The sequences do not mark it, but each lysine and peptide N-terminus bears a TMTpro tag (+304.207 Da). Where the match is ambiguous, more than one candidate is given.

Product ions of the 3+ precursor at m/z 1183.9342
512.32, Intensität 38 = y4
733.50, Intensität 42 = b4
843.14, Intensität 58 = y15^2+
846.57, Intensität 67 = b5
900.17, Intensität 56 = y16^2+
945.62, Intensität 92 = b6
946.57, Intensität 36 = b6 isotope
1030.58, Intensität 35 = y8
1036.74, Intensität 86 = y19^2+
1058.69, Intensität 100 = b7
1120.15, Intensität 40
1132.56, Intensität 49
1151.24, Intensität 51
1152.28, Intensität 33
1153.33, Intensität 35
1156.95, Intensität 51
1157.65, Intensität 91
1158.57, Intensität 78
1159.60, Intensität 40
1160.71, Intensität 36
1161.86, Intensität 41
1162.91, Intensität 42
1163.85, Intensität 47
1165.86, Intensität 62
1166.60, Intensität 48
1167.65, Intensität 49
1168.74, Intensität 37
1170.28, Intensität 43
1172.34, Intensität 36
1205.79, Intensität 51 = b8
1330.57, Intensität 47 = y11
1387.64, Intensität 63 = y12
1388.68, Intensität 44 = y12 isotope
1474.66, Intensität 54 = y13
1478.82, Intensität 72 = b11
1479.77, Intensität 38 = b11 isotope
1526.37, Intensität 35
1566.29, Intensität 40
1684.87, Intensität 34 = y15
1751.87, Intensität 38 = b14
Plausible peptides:
* DEIALVLFGTDGTDNPLSGGDQYQNITVHR (90%)
PTMs: only the fixed ones | Chemical formula: C148[13C]7H242N40[15N]2O53 | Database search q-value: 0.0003 | Organism: Homo sapiens | Observed mass: 3548.781 Da

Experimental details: The biological material was derived from Homo sapiens. Trypsin digestion with RapiGest, TMTpro 16plex labelling, C18 SPE, Accucore150 column 180 min gradient, Orbitrap Fusion Lumos, MS3 TMT with real-time search. The sample: strain: HEK293T; material: cultured cells; extract: AHA-labelled newly synthesized proteins, streptavidin enrichment. Digest: trypsin. Instrument used: Orbitrap Fusion Lumos. Fragmentation used: CID. Fragment m/z values are accurate only to about 0.5.